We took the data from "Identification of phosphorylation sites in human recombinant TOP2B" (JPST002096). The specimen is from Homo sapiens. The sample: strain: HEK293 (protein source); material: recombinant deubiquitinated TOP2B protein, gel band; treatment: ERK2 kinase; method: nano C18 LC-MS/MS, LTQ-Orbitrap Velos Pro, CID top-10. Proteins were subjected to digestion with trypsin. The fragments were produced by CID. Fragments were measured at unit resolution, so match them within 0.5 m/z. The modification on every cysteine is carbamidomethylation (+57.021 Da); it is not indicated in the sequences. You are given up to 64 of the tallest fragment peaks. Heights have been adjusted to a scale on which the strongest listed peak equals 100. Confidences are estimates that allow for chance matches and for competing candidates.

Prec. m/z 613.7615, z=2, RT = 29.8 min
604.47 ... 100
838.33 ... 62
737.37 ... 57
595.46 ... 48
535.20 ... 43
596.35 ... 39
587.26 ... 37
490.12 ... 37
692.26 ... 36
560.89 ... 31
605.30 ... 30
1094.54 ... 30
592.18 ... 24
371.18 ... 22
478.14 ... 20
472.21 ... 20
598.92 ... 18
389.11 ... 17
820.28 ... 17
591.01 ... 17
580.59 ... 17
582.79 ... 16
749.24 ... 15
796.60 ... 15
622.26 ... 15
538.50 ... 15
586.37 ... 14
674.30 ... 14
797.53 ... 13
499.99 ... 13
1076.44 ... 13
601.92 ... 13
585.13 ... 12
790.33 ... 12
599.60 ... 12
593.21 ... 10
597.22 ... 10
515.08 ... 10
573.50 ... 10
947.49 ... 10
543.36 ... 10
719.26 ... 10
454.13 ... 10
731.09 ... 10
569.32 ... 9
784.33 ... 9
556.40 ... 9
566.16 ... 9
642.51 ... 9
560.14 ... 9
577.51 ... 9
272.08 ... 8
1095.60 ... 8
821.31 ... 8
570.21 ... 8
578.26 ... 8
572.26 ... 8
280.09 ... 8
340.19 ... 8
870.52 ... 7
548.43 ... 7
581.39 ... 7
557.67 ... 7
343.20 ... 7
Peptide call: SDSVTDSGPTFN
Chance of being right: 0.99
Close rivals: none
Molecular formula: C50H75N13O23; Monoisotopic mass: 1225.5099 Da; Precursor mass error: -1.2 ppm; Backbone bonds with an ion: 7 of 11; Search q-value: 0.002
Assignments: b3-H2O (272.08) | y2 (280.09) | b4-H2O (371.18) | b4 (389.11) | b5-H2O (472.21) | y4 (478.14) | b5 (490.12) | y5 (535.20) | b6-H2O (587.26) | prec-H2O(2+) (604.47) | y6 (622.26) | b7-H2O (674.30) | b7 (692.26) | y7-H2O (719.26) | y7 (737.37) | b8 (749.24) | y8-H2O (820.28) | y8 (838.33) | b10 (947.49) | b11-H2O (1076.44) | b11 (1094.54) | b11 13C (1095.60)